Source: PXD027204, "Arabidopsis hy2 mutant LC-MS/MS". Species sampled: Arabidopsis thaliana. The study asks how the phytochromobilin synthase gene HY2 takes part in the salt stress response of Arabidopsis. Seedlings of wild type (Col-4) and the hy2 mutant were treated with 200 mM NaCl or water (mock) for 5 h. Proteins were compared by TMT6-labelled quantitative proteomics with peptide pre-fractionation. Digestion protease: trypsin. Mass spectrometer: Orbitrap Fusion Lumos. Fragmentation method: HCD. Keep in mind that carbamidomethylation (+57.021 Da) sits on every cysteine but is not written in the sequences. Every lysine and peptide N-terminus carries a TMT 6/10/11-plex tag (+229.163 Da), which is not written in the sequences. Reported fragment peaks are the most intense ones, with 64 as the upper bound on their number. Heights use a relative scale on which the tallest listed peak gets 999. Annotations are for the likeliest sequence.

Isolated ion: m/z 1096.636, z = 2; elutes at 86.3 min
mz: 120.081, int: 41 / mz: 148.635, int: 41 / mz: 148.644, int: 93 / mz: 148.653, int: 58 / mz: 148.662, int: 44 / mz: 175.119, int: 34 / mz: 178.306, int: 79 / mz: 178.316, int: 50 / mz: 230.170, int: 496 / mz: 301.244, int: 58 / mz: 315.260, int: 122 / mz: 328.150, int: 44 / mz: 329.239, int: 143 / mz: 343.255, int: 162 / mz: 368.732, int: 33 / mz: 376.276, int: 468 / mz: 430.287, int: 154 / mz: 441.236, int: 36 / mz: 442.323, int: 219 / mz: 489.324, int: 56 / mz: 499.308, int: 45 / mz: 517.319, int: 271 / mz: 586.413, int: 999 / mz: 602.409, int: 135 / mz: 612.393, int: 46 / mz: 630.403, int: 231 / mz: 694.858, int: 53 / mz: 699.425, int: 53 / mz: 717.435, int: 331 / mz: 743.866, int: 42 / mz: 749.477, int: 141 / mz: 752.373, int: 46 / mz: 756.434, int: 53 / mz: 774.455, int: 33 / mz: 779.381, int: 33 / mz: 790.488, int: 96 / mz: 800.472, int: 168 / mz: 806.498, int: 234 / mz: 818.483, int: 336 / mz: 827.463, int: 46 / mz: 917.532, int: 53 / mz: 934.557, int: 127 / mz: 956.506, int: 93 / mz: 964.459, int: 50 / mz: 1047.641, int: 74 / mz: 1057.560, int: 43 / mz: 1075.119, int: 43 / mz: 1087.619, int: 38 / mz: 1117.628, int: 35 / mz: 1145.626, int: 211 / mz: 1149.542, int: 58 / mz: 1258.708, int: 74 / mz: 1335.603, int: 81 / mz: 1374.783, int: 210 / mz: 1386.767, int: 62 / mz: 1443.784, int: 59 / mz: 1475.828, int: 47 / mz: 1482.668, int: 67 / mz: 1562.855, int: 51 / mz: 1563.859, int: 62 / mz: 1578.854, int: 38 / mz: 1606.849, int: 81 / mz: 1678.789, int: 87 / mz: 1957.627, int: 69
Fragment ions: 376.276 = y1 +K, 586.413 = y3 +PI, 749.477 = y4 +Y, 806.498 = y5 +G, 934.557 = y6 +Q, 1047.641 = y7 +I, 1374.783 = y10 +PTE, 1475.828 = y11 +T, 1562.855 = y12 +S, 343.255 = b1 +L, 430.287 = b2 +S, 517.319 = b3 +S, 630.403 = b4 +I, 717.435 = b5 +S, 818.483 = b6 +T, 1145.626 = b9 +PTE, 1258.708 = b10 +I, 1386.767 = b11 +Q, 1443.784 = b12 +G, 1606.849 = b13 +Y, 917.532 = y6-NH3, 499.308 = b3-H2O, 612.393 = b4-H2O, 699.425 = b5-H2O, 800.472 = b6-H2O, 315.260 = a1, 489.324 = a3, 602.409 = a4, 790.488 = a6, 1117.628 = a9, 1578.854 = a13, 1087.619 = precursor-H2O^2+, 328.150 = int PTE, 441.236 = int PTEI, 230.170 = tag ion, 1563.859 = y12 iso1
Leading candidate: LSSISTPTEIQGYPIK
Assignment confidence: 99%
Other candidates: nothing close
Modified residues: only the fixed ones; Elemental formula: C94[13C]8H168N20[15N]2O30; Calculated monoisotopic mass: 2191.2506 Da; Intensity explained: 77%; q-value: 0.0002